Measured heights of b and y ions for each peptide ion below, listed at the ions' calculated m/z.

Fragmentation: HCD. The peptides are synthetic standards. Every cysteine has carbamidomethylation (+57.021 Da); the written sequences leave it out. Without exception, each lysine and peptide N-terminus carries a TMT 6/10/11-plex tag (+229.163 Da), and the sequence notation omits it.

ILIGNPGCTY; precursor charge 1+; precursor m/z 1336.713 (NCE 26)
343.254 | 90 <b1>
456.338 | 200 <b2>
569.422 | 410 <b3>
597.234 | 270 <y5>
626.444 | 180 <b4>
711.277 | 30 <y6>
740.487 | 999 <b5>
768.298 | 20 <y7>
837.540 | 50 <b6>
881.382 | 50 <y8>
894.561 | 80 <b7>
994.466 | 130 <y9>
1054.592 | 190 <b8>
1155.639 | 180 <b9>

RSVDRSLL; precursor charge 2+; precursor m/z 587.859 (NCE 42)
132.102 | 240 <y1>
245.186 | 120 <y2>
344.203 | 869 <b4^2+>
386.271 | 280 <b1>
422.254 | 470 <b5^2+>
465.770 | 300 <b6^2+>
473.303 | 60 <b2>
488.319 | 999 <y4>
522.312 | 619 <b7^2+>
572.372 | 120 <b3>
603.346 | 70 <y5>
687.399 | 799 <b4>
702.414 | 70 <y6>
789.446 | 430 <y7>

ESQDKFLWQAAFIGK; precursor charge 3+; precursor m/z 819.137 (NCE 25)
359.213 | 53 <b1>
376.276 | 105 <y1>
433.297 | 683 <y2>
546.381 | 368 <y3>
597.332 | 105 <b6^2+>
653.874 | 473 <b7^2+>
689.330 | 263 <b4>
693.450 | 473 <y4>
746.914 | 421 <b8^2+>
764.487 | 421 <y5>
810.943 | 683 <b9^2+>
835.524 | 315 <y6>
846.461 | 683 <b10^2+>
881.980 | 999 <b11^2+>
884.040 | 473 <y11^2+>
941.553 | 53 <y12^2+>
955.514 | 683 <b12^2+>
963.582 | 210 <y7>
1012.056 | 683 <b13^2+>
1040.567 | 105 <b14^2+>
1049.099 | 105 <y14^2+>
1149.662 | 421 <y8>

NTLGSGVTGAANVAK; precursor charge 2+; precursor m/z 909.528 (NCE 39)
344.213 | 959 <b1>
376.276 | 979 <y1>
445.261 | 999 <b2>
447.313 | 759 <y2>
546.381 | 210 <y3>
558.345 | 400 <b3>
615.366 | 300 <b4>
660.424 | 210 <y4>
702.398 | 220 <b5>
731.461 | 190 <y5>
759.420 | 370 <b6>
802.498 | 60 <y6>
858.488 | 240 <b7>
859.520 | 190 <y7>
959.536 | 120 <b8>
960.568 | 170 <y8>
1016.557 | 100 <b9>
1087.594 | 120 <b10>
1116.657 | 50 <y10>
1158.632 | 60 <b11>
1203.689 | 30 <y11>
1260.711 | 80 <y12>
1272.675 | 90 <b12>
1371.743 | 20 <b13>
1373.795 | 20 <y13>
1442.780 | 10 <b14>

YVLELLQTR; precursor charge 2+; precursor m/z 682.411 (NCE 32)
175.119 | 569 <y1>
276.167 | 110 <y2>
393.234 | 859 <b1>
404.225 | 110 <y3>
492.302 | 579 <b2>
517.309 | 150 <y4>
605.386 | 330 <b3>
630.393 | 669 <y5>
734.429 | 999 <b4>
759.436 | 310 <y6>
847.513 | 909 <b5>
872.520 | 649 <y7>
960.597 | 599 <b6>
971.588 | 849 <y8>
1088.655 | 270 <b7>
1189.703 | 180 <b8>

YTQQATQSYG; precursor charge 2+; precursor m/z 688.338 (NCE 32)
239.103 | 250 <y2>
494.281 | 250 <b2>
622.340 | 639 <b3>
750.398 | 779 <b4>
821.435 | 999 <b5>
922.483 | 659 <b6>
1050.542 | 370 <b7>
1137.574 | 200 <b8>

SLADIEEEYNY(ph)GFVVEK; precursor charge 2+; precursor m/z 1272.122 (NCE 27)
317.202 | 120 <b1>
376.276 | 729 <y1>
430.286 | 180 <b2>
501.323 | 270 <b3>
505.318 | 519 <y2>
604.387 | 470 <y3>
616.350 | 999 <b4>
703.455 | 270 <y4>
729.434 | 290 <b5>
850.524 | 100 <y5>
858.477 | 380 <b6>
907.545 | 190 <y6>
987.520 | 230 <b7>
1116.562 | 340 <b8>
1150.575 | 150 <y7>
1264.618 | 230 <y8>
1279.625 | 140 <b9>
1393.668 | 130 <b10>
1427.681 | 190 <y9>
1556.724 | 130 <y10>
1814.809 | 130 <y12>
1927.893 | 190 <y13>

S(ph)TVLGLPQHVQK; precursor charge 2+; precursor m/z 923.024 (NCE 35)
376.276 | 559 <y1>
397.169 | 160 <b1>
483.290 | 150 <y6^2+>
504.334 | 709 <y2>
597.285 | 90 <b3>
603.403 | 400 <y3>
710.369 | 100 <b4>
735.389 | 60 <b11^2+>
740.462 | 370 <y4>
767.390 | 80 <b5>
868.520 | 40 <y5>
880.474 | 130 <b6>
965.573 | 999 <y6>
1078.657 | 70 <y7>
1135.678 | 280 <y8>
1248.763 | 140 <y9>

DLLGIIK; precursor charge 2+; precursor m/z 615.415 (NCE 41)
345.197 | 999 <b1>
376.276 | 450 <y1>
458.281 | 350 <b2>
489.360 | 310 <y2>
571.365 | 220 <b3>
602.444 | 80 <y3>
628.387 | 410 <b4>
659.465 | 320 <y4>
741.471 | 300 <b5>
772.549 | 170 <y5>
854.555 | 120 <b6>
885.633 | 280 <y6>

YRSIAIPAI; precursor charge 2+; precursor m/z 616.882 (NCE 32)
132.102 | 30 <y1>
203.139 | 80 <y2>
300.192 | 999 <y3>
375.229 | 30 <b4^2+>
410.748 | 220 <b5^2+>
413.276 | 30 <y4>
467.290 | 639 <b6^2+>
515.816 | 450 <b7^2+>
549.335 | 20 <b2>
551.335 | 589 <b8^2+>
749.451 | 10 <b4>
820.488 | 160 <b5>
933.572 | 559 <b6>
1101.662 | 30 <b8>

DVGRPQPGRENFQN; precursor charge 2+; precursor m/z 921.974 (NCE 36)
345.197 | 210 <b1>
444.266 | 70 <b2>
501.287 | 40 <b3>
596.841 | 70 <b9^2+>
657.388 | 180 <b4>
661.362 | 70 <b10^2+>
718.384 | 40 <b11^2+>
749.879 | 999 <y13^2+>
791.918 | 80 <b12^2+>
855.947 | 200 <b13^2+>
882.500 | 50 <b6>
961.449 | 80 <y8>
1186.560 | 180 <y10>

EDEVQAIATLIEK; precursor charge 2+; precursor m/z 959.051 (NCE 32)
359.213 | 260 <b1>
376.276 | 999 <y1>
474.240 | 400 <b2>
505.318 | 519 <y2>
603.282 | 390 <b3>
618.402 | 370 <y3>
702.351 | 310 <b4>
731.486 | 260 <y4>
830.409 | 400 <b5>
832.534 | 290 <y5>
901.446 | 559 <b6>
903.571 | 509 <y6>
1014.531 | 529 <b7>
1016.655 | 240 <y7>
1085.568 | 250 <b8>
1087.692 | 290 <y8>
1186.615 | 210 <b9>
1215.751 | 300 <y9>
1299.699 | 70 <b10>
1412.783 | 170 <b11>
1443.862 | 100 <y11>
1541.826 | 270 <b12>

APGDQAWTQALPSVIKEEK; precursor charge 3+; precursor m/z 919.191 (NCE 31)
301.207 | 549 <b1>
376.276 | 290 <y1>
455.282 | 10 <b3>
496.313 | 60 <y4^2+>
505.318 | 110 <y2>
552.855 | 70 <y5^2+>
570.308 | 380 <b4>
602.389 | 40 <y6^2+>
634.361 | 120 <y3>
694.432 | 949 <y8^2+>
698.367 | 130 <b5>
750.974 | 200 <y9^2+>
769.404 | 500 <b6>
786.492 | 110 <y10^2+>
850.522 | 110 <y11^2+>
901.045 | 170 <y12^2+>
955.484 | 280 <b7>
991.619 | 160 <y4>
994.085 | 100 <y13^2+>
1029.604 | 60 <y14^2+>
1056.531 | 140 <b8>
1061.607 | 80 <b16^2+>
1093.633 | 180 <y15^2+>
1104.703 | 150 <y5>
1126.128 | 40 <b17^2+>
1151.146 | 30 <y16^2+>
1179.657 | 20 <y17^2+>
1184.590 | 80 <b9>
1190.649 | 80 <b18^2+>
1203.771 | 30 <y6>
1228.183 | 340 <y18^2+>
1255.627 | 220 <b10>
1290.803 | 90 <y7>
1368.711 | 190 <b11>
1387.856 | 999 <y8>
1500.940 | 100 <y9>
1571.977 | 70 <y10>
1700.036 | 30 <y11>

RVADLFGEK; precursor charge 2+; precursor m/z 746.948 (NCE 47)
336.206 | 100 <b4^2+>
376.276 | 480 <y1>
386.271 | 779 <b1>
485.340 | 110 <b2>
505.318 | 110 <y2>
556.377 | 250 <b3>
562.340 | 250 <y3>
671.404 | 999 <b4>
709.408 | 130 <y4>
784.488 | 40 <b5>
822.492 | 140 <y5>
931.556 | 20 <b6>
937.519 | 30 <y6>
988.578 | 30 <b7>
1008.556 | 30 <y7>
1107.625 | 30 <y8>
1117.620 | 50 <b8>